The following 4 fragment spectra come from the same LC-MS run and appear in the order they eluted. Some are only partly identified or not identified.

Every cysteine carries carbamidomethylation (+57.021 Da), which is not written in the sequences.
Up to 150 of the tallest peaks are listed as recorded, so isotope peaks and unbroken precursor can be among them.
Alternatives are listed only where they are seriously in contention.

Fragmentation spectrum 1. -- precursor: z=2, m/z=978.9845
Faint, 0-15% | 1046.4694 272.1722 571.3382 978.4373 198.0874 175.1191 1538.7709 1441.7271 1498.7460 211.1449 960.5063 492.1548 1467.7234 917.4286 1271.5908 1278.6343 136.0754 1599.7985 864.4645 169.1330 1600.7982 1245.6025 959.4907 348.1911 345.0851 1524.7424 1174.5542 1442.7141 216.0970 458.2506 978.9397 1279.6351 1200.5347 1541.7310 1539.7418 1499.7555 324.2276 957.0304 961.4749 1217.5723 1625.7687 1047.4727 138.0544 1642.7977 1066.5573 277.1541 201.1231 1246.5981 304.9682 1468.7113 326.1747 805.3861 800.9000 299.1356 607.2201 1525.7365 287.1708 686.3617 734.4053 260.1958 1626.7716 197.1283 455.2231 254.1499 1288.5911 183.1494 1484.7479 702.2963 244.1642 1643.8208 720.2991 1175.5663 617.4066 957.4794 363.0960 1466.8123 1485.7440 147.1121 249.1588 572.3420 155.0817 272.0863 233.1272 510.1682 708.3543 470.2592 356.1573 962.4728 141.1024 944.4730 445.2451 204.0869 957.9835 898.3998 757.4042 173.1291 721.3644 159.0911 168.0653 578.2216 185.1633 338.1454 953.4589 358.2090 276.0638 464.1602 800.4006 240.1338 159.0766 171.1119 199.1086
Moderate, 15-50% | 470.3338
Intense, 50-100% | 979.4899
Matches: unassigned
Precursor neutral mass: 1955.954 Da

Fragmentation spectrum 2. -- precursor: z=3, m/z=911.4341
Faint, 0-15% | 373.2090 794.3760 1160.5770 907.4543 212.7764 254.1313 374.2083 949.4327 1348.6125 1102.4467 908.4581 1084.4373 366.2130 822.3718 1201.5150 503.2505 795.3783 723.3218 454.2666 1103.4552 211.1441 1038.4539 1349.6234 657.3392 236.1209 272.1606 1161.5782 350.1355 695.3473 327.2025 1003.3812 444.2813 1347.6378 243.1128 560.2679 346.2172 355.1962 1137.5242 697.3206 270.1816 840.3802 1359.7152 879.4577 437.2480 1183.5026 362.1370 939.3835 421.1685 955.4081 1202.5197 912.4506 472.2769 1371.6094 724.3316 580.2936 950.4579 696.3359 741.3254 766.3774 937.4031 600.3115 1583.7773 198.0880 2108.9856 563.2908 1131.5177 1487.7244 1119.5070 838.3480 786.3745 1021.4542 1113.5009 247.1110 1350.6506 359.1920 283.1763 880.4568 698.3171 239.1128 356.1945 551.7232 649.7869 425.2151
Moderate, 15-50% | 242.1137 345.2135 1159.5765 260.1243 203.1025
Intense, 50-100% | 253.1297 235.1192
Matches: {"TTGIVM[Oxidation]DSGDGVSHTVPIYEGYALPH": 0.98}
Modified residues: oxidation on M6; Bonds covered: 14 of 25; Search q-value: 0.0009; Precursor neutral mass: 2731.280 Da; Cleavage: one end was not made by the enzyme; Residues the ladder does not order: M6-V12, S13-H14, T15-V16, P17-I18, P25-H26
Ions assigned: 253.13 -> y2, 235.12 -> y2-H2O, 242.11 -> b3-H2O, 345.21 -> a4, 1159.58 -> y10, 260.12 -> b3, 203.10 -> b2, 373.21 -> b4, 1160.58 -> y10+i, 254.13 -> y2+i, 374.21 -> PIY internal, 949.43 -> y8, 366.21 -> y3, 503.25 -> PIYE internal, 454.27 -> b5-H2O, 211.14 -> PI internal, 657.34 -> y6, 236.12 -> y2-H2O+i, 272.16 -> TGI internal, 1161.58 -> y10+2i, 350.14 -> YEG internal, 444.28 -> a5, 560.27 -> PIYEG internal, 346.22 -> a4+i, 355.20 -> b4-H2O, 270.18 -> GIV internal, 1359.72 -> y12, 437.25 -> y4, 362.14 -> VM[Oxidation]D internal, 421.17 -> EGYA internal, 472.28 -> b5, 580.29 -> y10^2, 600.31 -> y5, 1583.78 -> y14, 1131.52 -> b12-H2O, 786.37 -> y7, 247.11 -> VM[Oxidation] internal, 239.11 -> HT internal, 425.22 -> VSHT internal

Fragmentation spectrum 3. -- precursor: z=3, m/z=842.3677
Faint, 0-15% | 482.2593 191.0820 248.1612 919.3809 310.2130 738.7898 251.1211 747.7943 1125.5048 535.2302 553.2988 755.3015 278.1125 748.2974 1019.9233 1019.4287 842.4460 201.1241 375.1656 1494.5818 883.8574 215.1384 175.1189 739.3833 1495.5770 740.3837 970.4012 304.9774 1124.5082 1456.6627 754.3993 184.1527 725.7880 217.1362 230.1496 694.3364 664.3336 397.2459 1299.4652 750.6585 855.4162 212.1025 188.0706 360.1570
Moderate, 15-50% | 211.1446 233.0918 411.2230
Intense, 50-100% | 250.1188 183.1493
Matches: {"NYPIVSIEDPFDQDDWAAYTK + a potassium ion in place of a proton (+37.956 Da) (site open)": 0.40}
Precursor neutral mass: 2524.081 Da
Ions assigned: 250.12 -> a2, 183.15 -> PI-CO internal, 211.14 -> PI internal, 411.22 -> y3, 482.26 -> y4, 248.16 -> y2, 310.21 -> PIV internal, 738.79 -> y12-H2O^2, 251.12 -> a2+i, 747.79 -> y12^2, 553.30 -> y5, 278.11 -> b2, 748.30 -> y12^2+i, 1019.92 -> y17^2+i, 1019.43 -> y17^2, 201.12 -> SI internal, 375.17 -> b3, 1494.58 -> y12, 739.38 -> y6, 1495.58 -> y12+i, 740.38 -> y6+i, 1124.51 -> y19^2, 184.15 -> PI-CO internal+i, 230.15 -> y2-H2O, 397.25 -> PIVS internal, 360.16 -> DPF internal

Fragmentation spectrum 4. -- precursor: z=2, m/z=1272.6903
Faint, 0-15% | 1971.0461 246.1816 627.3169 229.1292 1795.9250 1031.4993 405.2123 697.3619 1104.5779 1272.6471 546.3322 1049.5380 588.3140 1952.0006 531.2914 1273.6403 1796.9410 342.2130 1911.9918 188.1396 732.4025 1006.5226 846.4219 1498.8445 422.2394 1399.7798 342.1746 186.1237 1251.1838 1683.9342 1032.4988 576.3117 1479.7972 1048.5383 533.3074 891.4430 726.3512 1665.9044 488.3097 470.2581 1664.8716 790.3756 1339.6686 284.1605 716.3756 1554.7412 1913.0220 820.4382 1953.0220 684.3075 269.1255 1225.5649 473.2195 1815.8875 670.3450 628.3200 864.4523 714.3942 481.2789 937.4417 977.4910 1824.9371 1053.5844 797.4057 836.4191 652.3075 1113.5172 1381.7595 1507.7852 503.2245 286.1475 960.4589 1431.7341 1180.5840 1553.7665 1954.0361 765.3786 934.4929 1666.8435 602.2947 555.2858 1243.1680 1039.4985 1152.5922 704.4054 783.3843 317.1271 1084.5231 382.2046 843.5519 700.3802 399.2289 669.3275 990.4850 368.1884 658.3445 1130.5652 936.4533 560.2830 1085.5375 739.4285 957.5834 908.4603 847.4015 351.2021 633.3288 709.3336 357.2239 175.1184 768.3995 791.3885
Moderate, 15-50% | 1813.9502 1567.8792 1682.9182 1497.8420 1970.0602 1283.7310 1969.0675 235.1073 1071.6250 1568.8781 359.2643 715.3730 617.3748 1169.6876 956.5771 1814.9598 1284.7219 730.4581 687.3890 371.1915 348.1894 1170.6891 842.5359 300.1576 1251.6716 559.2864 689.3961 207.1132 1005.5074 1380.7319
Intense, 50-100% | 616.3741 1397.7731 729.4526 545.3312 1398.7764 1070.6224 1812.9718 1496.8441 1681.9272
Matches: {"AYLGK[Carbamyl]GVMNAVNNVNNIIAGELVK": 0.90}
Modified residues: carbamylation on K5; Bonds covered: 21 of 23; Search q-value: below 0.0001; Precursor neutral mass: 2543.366 Da; Residues the ladder does not order: A1-Y2, V23-K24
Ions assigned: 616.37 -> y6, 1397.77 -> y13, 729.45 -> y7, 545.33 -> y5, 1398.78 -> y13+i, 1070.62 -> y10, 1812.97 -> y17, 1496.84 -> y14, 1681.93 -> y16, 1567.88 -> y15, 1682.92 -> y16+i, 1497.84 -> y14+i, 1970.06 -> y19+i, 1283.73 -> y12, 1969.07 -> y19, 235.11 -> b2, 1071.63 -> y10+i, 1568.88 -> y15+i, 359.26 -> y3, 715.37 -> b7-NH3, 617.37 -> y6+i, 1169.69 -> y11, 956.58 -> y9, 730.46 -> y7+i, 371.19 -> IAGE internal, 348.19 -> b3, 1170.69 -> y11+i, 842.54 -> y8, 300.16 -> GEL internal, 559.29 -> b5-NH3, 207.11 -> a2, 1380.73 -> y13-NH3, 246.18 -> y2, 229.13 -> GK[Carbamyl] internal, 1795.93 -> y17-NH3, 1031.50 -> b10-NH3, 405.21 -> b4, 546.33 -> y5+i, 1952.00 -> y19-NH3, 1796.94 -> y17-NH3+i, 342.21 -> LGK[Carbamyl] internal, 1911.99 -> b18-NH3, 732.40 -> b7, 846.42 -> b8-NH3, 1498.84 -> y14+2i, 1399.78 -> y13+2i, 342.17 -> NNI internal, 1683.93 -> y16+2i, 1032.50 -> b10-NH3+i, 576.31 -> b5, 1479.80 -> y14-NH3, 1048.54 -> b10, 488.31 -> y4, 1664.87 -> y16-NH3, 716.38 -> b7-NH3+i, 714.39 -> b7-H2O, 977.49 -> b9, 1053.58 -> y10-NH3, 960.46 -> b9-NH3, 704.41 -> a7, 317.13 -> MNA internal, 1130.57 -> b11-NH3, 957.58 -> y9+i, 908.46 -> b17^2, 633.33 -> b6

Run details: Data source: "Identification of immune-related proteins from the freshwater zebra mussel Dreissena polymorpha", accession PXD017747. The sample comes from Dreissena polymorpha. The sample was digested using trypsin. Run on Q Exactive HF.